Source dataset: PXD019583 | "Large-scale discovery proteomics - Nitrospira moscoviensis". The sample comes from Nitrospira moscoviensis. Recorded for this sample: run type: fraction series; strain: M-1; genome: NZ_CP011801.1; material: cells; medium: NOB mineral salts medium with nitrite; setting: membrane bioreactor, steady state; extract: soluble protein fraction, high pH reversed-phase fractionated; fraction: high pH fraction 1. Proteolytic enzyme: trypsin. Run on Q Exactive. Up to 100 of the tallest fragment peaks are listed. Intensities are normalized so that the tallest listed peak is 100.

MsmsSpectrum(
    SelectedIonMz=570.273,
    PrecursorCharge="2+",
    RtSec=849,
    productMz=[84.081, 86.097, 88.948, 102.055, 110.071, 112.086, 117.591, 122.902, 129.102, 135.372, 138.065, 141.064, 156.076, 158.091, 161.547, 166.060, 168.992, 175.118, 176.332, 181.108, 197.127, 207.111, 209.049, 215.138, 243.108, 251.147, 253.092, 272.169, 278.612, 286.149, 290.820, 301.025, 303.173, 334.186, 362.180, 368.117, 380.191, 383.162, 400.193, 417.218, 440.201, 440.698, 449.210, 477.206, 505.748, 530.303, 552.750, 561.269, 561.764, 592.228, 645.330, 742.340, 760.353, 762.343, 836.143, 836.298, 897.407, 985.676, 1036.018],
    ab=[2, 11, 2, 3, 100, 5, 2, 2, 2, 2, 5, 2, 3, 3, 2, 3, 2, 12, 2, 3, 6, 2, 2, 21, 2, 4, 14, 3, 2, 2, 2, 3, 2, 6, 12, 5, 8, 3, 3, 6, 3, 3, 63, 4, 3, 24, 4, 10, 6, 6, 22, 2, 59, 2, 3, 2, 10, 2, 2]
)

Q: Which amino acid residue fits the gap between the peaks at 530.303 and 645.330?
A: Measured gap 115.027 versus residue mass 115.027: a match to aspartate (D).

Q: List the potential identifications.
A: ELHDDINQR
ID confidence: confident, 99%

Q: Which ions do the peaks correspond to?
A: 86.10 is L/I immonium; 102.06 is a1; 110.07 is H immonium; 112.09 is R-NH3 immonium; 158.09 is y1-NH3; 175.12 is y1; 215.14 is a2; 243.11 is internal NQ; 251.15 is internal LH; 253.09 is internal HD; 286.15 is y2-NH3; 303.17 is y2; 362.18 is b3-H2O; 368.12 is internal HDD; 380.19 is b3; 400.19 is y3-NH3; 417.22 is y3; 440.20 is y7-H2O++; 440.70 is y7-NH3++; 449.21 is y7++; 477.21 is b4-H2O; 505.75 is y8++; 530.30 is y4; 561.27 is precursor-H2O++; 561.76 is precursor-NH3++; 592.23 is b5-H2O; 645.33 is y5; 742.34 is y6-H2O; 760.35 is y6; 897.41 is y7

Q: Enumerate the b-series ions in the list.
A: b3.

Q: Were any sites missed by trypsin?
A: None present.

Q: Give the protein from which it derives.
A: Oxygen sensor histidine kinase NreB (NITMOv2_4037, A0A0K2GHM4), residues 299 to 307.

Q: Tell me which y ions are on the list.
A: y1, y2, y3, y4, y5, y6, y7 and y8.